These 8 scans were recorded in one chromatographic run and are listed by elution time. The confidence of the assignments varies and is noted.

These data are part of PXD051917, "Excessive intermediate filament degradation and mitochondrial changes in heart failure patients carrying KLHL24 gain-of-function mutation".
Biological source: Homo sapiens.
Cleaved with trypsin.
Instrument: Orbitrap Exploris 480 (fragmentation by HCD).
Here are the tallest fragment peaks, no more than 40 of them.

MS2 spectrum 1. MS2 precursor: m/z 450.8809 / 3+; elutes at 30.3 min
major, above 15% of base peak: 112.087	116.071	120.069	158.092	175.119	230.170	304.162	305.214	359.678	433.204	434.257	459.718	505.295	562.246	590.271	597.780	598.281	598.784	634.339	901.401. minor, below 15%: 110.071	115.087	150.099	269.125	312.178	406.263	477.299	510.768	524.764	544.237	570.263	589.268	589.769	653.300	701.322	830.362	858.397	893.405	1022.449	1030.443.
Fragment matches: Imm-H = 110.071, Imm-R-NH3 = 112.087, y1-NH3 = 158.092, y1 = 175.119, cleaved tag = 305.214, y2 = 312.178, a1 = 406.263, b1 = 434.257, a2 = 477.299, b2 = 505.295, y4 = 570.263, b3 = 634.339, y5-CH4SO = 653.300
Proposed peptide: [TMTpro]-EAEM[Oxidation]EEHR (0.99)
Mods: a TMTpro tag on the N-terminus and oxidation on M4
Formula: C48[13C]7H88N14[15N]2O21S
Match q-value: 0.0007
Source protein: Eukaryotic translation initiation factor 4 gamma 1 (EIF4G1, Q04637)
Precursor neutral mass: 1349.621 Da

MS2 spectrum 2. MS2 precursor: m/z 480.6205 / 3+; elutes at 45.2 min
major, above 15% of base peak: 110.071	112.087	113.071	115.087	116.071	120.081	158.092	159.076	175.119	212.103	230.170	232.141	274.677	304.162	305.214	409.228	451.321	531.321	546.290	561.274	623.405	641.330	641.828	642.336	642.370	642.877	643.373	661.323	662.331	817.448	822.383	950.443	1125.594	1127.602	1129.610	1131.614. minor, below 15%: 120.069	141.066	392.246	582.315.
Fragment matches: Imm-R-NH3 = 112.087, b2²⁺ = 274.677, cleaved tag = 305.214, b5²⁺ = 409.228, y1 = 451.321, b2-NH3 = 531.321, y3 = 623.405, b5 = 817.448
Proposed peptide: [TMTpro]-RSPGDTAK[TMTpro] (0.90)
Mods: a TMTpro tag on the N-terminus and a TMTpro tag on K8
Formula: C49[13C]14H108N14[15N]4O19
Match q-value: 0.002
Source protein: Peroxisomal biogenesis factor 19 (PEX19, P40855)
Precursor neutral mass: 1438.840 Da

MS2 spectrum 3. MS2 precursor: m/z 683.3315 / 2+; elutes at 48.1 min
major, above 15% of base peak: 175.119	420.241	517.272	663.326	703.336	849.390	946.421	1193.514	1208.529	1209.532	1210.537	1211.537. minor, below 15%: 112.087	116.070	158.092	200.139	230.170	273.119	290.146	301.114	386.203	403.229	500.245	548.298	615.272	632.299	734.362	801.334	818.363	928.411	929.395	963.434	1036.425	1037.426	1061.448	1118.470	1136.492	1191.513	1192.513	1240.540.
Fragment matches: Imm-R-NH3 = 112.087, y1-NH3 = 158.092, y1 = 175.119, y2-NH3 = 273.119, y2 = 290.146, int. ADN = 301.114, y3-NH3 = 386.203, y3 = 403.229, b1 = 420.241, y4-NH3 = 500.245, y4 = 517.272, b2 = 548.298, y5-NH3 = 615.272, y5 = 632.299, b3 = 663.326, y6 = 703.336, b4 = 734.362, y7-NH3 = 801.334, y7 = 818.363, b5 = 849.390, y8-H2O = 928.411, y8-NH3 = 929.395, y8 = 946.421, b6 = 963.434
Proposed peptide: [TMTpro]-DQDADNLDR (0.99)
Mods: a TMTpro tag on the N-terminus
Formula: C48[13C]7H89N15[15N]2O23
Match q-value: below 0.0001
Source protein: Catenin alpha-3 (CTNNA3, Q9UI47)
Precursor neutral mass: 1364.648 Da

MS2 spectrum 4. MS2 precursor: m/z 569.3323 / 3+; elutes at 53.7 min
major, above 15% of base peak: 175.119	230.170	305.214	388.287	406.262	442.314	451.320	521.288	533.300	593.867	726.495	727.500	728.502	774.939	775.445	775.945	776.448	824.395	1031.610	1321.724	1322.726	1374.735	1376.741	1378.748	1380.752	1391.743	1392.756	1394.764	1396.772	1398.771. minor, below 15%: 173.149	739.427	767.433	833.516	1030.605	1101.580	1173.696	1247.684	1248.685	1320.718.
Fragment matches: y1 = 175.119, cleaved tag = 305.214, b2 = 533.300, y4 = 833.516, y8 = 1173.696
Proposed peptide: [TMTpro]-NNPGSVPEK[TMTpro]R (0.90)
Mods: a TMTpro tag on the N-terminus and a TMTpro tag on K9
Formula: C61[13C]14H126N18[15N]4O22
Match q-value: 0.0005
Source protein: RING finger protein 207 (RNF207, Q6ZRF8)
Precursor neutral mass: 1704.975 Da

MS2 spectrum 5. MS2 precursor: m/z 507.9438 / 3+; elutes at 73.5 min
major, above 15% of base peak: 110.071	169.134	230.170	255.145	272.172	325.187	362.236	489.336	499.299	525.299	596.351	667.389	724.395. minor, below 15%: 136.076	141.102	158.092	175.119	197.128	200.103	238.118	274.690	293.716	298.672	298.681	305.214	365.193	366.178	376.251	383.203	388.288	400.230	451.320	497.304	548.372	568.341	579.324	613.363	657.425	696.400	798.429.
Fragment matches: Imm-Y = 136.076, y1-NH3 = 158.092, int. PV-CO = 169.134, y1 = 175.119, int. PV = 197.128, int. AQ = 200.103, y2-NH3 = 255.145, y2 = 272.172, y5²⁺ = 298.681, cleaved tag = 305.214, int. PVQ = 325.187, b1 = 362.236, y3-NH3 = 383.203, y3 = 400.230, a2 = 497.304, y4 = 499.299, b2 = 525.299, a3 = 568.341, y5-NH3 = 579.324, y5 = 596.351, y6 = 667.389, a4 = 696.400, b4 = 724.395, y7 = 798.429
Proposed peptide: [TMTpro]-GYAQMAPVQPR (0.99)
Mods: a TMTpro tag on the N-terminus
Formula: C61[13C]7H109N17[15N]2O18S
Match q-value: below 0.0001
Source protein: Laminin subunit alpha-5 (LAMA5, O15230)
Precursor neutral mass: 1520.810 Da

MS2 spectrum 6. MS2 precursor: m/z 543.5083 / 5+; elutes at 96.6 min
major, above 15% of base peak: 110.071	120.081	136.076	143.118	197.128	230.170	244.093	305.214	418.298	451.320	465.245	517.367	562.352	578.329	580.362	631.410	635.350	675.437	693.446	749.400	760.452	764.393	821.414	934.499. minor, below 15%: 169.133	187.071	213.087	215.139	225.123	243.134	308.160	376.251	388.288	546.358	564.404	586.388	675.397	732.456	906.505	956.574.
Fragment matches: Imm-H = 110.071, cleaved tag = 305.214, y1 = 451.320, b3 = 562.352
Proposed peptide: [TMTpro]-GSLAAVAHAQSLVEAQPNVDK[TMTpro] (0.50)
Precursor neutral mass: 2712.505 Da

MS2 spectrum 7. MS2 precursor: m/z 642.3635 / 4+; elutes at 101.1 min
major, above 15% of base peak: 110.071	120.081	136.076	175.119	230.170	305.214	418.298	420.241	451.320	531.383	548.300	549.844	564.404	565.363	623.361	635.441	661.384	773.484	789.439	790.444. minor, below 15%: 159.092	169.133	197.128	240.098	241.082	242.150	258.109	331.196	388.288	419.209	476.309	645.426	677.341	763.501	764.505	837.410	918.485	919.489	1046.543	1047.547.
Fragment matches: cleaved tag = 305.214, b1 = 418.298, y1 = 451.320, b2 = 531.383, y2 = 564.404, b3 = 645.426, b4 = 773.484
Proposed peptide: [TMTpro]-IINQISTNEIQSDQNLK[TMTpro] (0.90)
Mods: a TMTpro tag on the N-terminus and a TMTpro tag on K17
Formula: C98[13C]14H190N26[15N]4O37
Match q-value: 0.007
Source protein: Angiopoietin-related protein 2 (ANGPTL2, Q9UKU9)
Precursor neutral mass: 2565.425 Da
Likely interfering peptide: [TMTpro]-DQLQEQLQALK[TMTpro] [z=3] - b2 = 548.300, y3 = 635.441, b3 = 661.384, y4 = 763.501, b4 = 789.439, b5 = 918.485, b6 = 1046.543

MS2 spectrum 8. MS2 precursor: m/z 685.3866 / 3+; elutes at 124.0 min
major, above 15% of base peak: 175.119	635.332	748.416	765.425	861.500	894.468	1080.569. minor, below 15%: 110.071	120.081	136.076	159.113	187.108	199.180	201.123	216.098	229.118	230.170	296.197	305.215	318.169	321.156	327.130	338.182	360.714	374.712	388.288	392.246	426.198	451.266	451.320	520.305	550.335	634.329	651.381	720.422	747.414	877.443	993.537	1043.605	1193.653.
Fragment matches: Imm-Y = 136.076, int. SV-CO = 159.113, y1 = 175.119, int. SV = 187.108, int. LS = 201.123, int. NT = 216.098, int. DI = 229.118, cleaved tag = 305.215, y2-NH3 = 321.156, y2 = 338.182, b1 = 392.246, y3 = 451.266, b2 = 520.305, y4 = 550.335, b3 = 635.332, y5 = 651.381, a4 = 720.422, y6-H2O = 747.414, b4 = 748.416, y6 = 765.425, b5 = 861.500, y7-NH3 = 877.443, y7 = 894.468, y8 = 993.537, b7-H2O = 1043.605, y9 = 1080.569, y10 = 1193.653
Proposed peptide: [TMTpro]-SQDILLSVENTVIYR (0.99)
Mods: a TMTpro tag on the N-terminus
Formula: C85[13C]7H153N21[15N]2O29
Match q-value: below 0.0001
Source protein: Vitamin K-dependent protein S (PROS1, P07225)
Precursor neutral mass: 2053.138 Da